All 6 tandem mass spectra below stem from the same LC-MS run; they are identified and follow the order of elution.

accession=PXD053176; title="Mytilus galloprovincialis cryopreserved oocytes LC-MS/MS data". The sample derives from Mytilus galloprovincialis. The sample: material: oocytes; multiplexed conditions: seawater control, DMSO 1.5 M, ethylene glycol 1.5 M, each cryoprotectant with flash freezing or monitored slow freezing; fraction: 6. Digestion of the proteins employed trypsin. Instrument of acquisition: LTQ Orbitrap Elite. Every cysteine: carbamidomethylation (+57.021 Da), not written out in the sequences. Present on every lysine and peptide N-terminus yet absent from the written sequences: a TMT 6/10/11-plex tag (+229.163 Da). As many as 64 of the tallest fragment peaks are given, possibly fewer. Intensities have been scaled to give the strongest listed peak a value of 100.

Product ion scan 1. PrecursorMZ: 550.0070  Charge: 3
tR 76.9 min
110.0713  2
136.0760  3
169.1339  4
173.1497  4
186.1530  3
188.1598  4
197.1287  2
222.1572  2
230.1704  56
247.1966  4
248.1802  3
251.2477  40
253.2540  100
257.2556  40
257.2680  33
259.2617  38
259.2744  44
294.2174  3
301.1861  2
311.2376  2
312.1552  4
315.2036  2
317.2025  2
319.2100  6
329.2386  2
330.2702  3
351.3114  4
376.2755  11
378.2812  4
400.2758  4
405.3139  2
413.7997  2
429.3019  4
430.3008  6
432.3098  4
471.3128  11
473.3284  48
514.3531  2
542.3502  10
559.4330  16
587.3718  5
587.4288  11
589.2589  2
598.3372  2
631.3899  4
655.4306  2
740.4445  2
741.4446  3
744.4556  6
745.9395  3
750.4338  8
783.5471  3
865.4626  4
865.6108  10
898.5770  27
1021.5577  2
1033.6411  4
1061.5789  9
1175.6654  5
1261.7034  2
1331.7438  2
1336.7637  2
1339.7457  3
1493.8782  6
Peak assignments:
y1+ +K 376.2755
y2+ +P 473.3284
y3+ +N 587.3718
y4+ +Y 750.4338
y5+ +D 865.4626
y7+ +PV 1061.5789
b1+ +K 587.4288
b1++ 294.2174
b3+ +PV 783.5471
b4+ +D 898.5770
a1+ 559.4330
int. PVD 312.1552
int. PVDYN 589.2589
Y immonium 136.0760
intact tag 230.1704
Peptide candidates:
- KPVDYNPK (very strong)
Chemical formula: C68[13C]12H129N14[15N]3O19

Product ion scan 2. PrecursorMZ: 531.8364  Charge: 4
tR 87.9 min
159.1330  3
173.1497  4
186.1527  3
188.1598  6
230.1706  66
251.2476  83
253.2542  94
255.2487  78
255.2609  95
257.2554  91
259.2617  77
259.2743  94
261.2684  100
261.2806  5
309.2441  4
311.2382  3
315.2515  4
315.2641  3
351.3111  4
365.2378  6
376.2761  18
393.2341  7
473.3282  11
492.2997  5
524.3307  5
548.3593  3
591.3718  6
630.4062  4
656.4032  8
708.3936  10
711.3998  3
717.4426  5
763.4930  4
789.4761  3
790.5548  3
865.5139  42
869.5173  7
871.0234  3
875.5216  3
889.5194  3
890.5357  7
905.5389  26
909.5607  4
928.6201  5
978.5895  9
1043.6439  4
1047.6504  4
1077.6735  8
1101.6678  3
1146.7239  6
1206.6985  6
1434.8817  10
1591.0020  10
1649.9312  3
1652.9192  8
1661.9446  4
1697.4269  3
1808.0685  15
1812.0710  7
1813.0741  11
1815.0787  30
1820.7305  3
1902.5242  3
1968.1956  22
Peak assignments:
y1+ +K 376.2761
y3+ +GK 790.5548
y5+ +EQ 1047.6504
y5++ 524.3307
y6+ +V 1146.7239
y7++ +L 630.4062
b1+ +Y 393.2341
b3+ +KD 865.5139
b4+ +L 978.5895
b5+ +V 1077.6735
b6+ +E 1206.6985
a1+ 365.2378
intact tag 230.1706
Peptide candidates:
- YKDLVEQGKK (strong)
Chemical formula: C86[13C]16H170N18[15N]4O25

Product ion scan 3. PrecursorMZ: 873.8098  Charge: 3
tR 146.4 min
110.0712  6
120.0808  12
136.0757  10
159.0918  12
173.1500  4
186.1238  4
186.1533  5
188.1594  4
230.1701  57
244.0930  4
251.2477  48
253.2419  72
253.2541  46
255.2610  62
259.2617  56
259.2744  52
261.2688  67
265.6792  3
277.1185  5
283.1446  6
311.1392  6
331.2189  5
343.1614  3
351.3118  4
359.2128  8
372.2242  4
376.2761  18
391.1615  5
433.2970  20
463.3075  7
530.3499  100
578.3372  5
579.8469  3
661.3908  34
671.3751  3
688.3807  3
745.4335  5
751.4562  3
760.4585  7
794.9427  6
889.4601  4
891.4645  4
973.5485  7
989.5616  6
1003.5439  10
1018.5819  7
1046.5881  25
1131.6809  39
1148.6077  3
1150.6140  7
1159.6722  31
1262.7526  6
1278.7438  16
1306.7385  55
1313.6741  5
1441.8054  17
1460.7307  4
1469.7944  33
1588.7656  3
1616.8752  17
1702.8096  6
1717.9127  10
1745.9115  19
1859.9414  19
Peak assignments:
y1+ +K 376.2761
y2+ +G 433.2970
y3+ +P 530.3499
y3++ 265.6792
y4+ +M 661.3908
y5+ +V 760.4585
y7+ +EN 1003.5439
y8+ +F 1150.6140
y9+ +Y 1313.6741
b1+ +E 359.2128
b5+ 989.5616
b6+ +G 1046.5881
b7+ +I 1159.6722
b8+ +F 1306.7385
b9+ +Y 1469.7944
b10+ +F 1616.8752
b11+ +E 1745.9115
b12+ +N 1859.9414
a1+ 331.2189
a7+ 1131.6809
a8+ 1278.7438
a9+ 1441.8054
a11+ 1717.9127
int. ENV 343.1614
int. FEN 391.1615
F immonium 120.0808
Y immonium 136.0757
intact tag 230.1701
Peptide candidates:
- ESGKEGIFYFENVMPGK (very strong)
Chemical formula: C112[13C]12H190N23[15N]3O33S

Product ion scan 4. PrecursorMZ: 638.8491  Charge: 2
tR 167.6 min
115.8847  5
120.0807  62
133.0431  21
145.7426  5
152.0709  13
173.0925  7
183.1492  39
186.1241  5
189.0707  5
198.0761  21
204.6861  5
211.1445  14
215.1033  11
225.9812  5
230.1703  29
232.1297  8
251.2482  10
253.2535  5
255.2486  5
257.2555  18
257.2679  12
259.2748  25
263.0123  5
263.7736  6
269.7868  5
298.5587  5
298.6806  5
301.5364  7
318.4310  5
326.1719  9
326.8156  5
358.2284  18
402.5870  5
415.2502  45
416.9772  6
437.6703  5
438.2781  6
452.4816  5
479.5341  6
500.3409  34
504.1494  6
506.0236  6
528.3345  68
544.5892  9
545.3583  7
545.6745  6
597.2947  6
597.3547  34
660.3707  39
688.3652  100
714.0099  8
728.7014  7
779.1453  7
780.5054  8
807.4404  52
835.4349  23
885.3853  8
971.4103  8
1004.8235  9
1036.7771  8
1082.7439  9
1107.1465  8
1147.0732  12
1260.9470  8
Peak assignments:
y2+ +NV 232.1297
b1+ +Q 358.2284
b2+ +G 415.2502
b3+ +L 528.3345
b4+ +C 688.3652
b5+ +F 835.4349
y2-NH3+ 215.1033
a3+ 500.3409
a4+ 660.3707
a5+ 807.4404
F immonium 120.0807
C(cam) immonium 133.0431
intact tag 230.1703
Peptide candidates:
- QGLCFPINV (very strong)
Chemical formula: C55[13C]4H94N13[15N]O15S

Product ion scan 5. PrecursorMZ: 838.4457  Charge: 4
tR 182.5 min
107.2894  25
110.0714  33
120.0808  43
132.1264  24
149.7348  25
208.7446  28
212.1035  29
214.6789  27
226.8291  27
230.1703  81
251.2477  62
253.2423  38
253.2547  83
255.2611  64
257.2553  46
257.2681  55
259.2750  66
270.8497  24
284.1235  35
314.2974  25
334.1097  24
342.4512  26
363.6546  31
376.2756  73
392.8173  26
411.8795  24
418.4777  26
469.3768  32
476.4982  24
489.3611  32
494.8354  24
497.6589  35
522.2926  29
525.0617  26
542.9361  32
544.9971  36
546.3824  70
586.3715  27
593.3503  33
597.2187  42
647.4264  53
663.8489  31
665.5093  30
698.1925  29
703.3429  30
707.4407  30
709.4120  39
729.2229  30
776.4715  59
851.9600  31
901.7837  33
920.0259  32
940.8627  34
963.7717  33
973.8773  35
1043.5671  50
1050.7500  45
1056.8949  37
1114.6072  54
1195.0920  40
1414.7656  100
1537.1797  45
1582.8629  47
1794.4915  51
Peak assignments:
y1+ +K 376.2756
y2+ +I 489.3611
y3+ +G 546.3824
y4+ +T 647.4264
y5+ +E 776.4715
b3+ +YLS 593.3503
b7+ 1043.5671
b7++ 522.2926
b8+ +A 1114.6072
b10++ +PD 663.8489
int. APD 284.1235
int. DMS 334.1097
H immonium 110.0714
F immonium 120.0808
intact tag 230.1703
Peptide candidates:
- YLSIHAEAPDFVDMSVTQEVLETGIK (strong)
Chemical formula: C145[13C]8H242N32[15N]2O47S

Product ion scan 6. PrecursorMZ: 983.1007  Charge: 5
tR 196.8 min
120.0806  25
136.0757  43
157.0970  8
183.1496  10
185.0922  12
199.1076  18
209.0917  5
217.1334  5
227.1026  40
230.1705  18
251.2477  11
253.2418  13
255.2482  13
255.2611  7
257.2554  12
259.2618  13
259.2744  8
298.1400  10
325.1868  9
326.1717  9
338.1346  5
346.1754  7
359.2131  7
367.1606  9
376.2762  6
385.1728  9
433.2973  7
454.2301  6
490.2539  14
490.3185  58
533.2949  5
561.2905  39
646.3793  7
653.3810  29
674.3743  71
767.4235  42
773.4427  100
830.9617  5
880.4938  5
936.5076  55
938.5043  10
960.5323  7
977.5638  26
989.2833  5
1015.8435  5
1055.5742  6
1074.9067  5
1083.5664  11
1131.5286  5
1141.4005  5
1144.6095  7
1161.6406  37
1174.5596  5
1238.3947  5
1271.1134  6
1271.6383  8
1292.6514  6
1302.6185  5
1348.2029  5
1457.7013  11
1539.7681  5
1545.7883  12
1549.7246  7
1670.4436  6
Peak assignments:
y1+ +K 376.2762
y2+ +G 433.2973
y3+ +G 490.3185
y4+ +Y 653.3810
y5+ +N 767.4235
y7+ +PL 977.5638
y9+ +PS 1161.6406
b1+ +E 359.2131
b2+ +M 490.2539
b3+ +A 561.2905
b4+ +L 674.3743
b5+ +V 773.4427
b6+ +Y 936.5076
b7+ +F 1083.5664
y7-NH3+ 960.5323
y9-NH3+ 1144.6095
a3+ 533.2949
a4+ 646.3793
a7+ 1055.5742
int. PS-CO 157.0970
int. PS 185.0922
int. TP 199.1076
int. PE-H2O 209.0917
int. PE 227.1026
int. PEA 298.1400
int. VQP 325.1868
int. PEV 326.1717
int. PFT 346.1754
int. PEAS 385.1728
int. PEVQ 454.2301
F immonium 120.0806
Y immonium 136.0757
intact tag 230.1705
Peptide candidates:
- EMALVYFPSPEIDIDRPAMYPFTPEVQPEASPSPLNYGGK (strong)
Chemical formula: C220[13C]8H342N48[15N]2O66S2